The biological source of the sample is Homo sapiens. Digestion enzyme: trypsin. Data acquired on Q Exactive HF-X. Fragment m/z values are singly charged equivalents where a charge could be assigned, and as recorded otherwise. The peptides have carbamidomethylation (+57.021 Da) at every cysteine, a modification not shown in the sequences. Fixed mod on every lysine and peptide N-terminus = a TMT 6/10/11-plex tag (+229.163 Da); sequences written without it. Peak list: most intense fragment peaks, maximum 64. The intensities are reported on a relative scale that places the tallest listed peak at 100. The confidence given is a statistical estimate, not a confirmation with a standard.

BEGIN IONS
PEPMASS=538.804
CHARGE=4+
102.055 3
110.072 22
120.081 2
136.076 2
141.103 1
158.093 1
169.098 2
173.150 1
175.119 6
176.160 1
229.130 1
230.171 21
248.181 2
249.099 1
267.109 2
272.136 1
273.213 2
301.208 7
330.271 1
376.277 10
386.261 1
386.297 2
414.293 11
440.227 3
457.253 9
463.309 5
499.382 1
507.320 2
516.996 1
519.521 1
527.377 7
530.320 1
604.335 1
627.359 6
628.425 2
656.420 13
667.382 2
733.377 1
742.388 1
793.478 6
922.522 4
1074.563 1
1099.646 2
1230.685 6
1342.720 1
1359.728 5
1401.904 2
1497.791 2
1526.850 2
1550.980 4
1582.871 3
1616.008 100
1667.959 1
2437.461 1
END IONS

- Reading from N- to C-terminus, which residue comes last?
  Residue: arginine (R).

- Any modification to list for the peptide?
  Yes, deamidation on N9.

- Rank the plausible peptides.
  ALIEHEMKN(+0.98)GIPANR
Assignment confidence: 99%

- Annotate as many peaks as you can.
  - imm E, 102.06
- imm H, 110.07
- y1-NH3+, 158.09
- y1+, 175.12
- y4++, 229.13
- whole tag, 230.17
- y2-NH3+, 272.14
- a1+, 273.21
- b1+, 301.21
- a2+, 386.30
- b2+, 414.29
- y4-NH3+, 440.23
- y4+, 457.25
- a3+, 499.38
- b3+, 527.38
- internal MKN(+0.98), 604.34
- y6+, 627.36
- a4+, 628.43
- b4+, 656.42
- internal EMKN(+0.98), 733.38
- y7+, 742.39
- b5+, 793.48
- b6+, 922.52
- y8+, 1099.65
- y9+, 1230.69
- y10+, 1359.73
- b10+, 1582.87

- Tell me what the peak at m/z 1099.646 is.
  The annotation at m/z 1099.646 is y8+, which stands for the last 8 residues (KNGIPANR), charge 1+.

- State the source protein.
  Acyl-protein thioesterase 2 (LYPLA2, O95372), residues 101 to 115.

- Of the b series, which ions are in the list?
  b1, b2, b3, b4, b5, b6 and b10.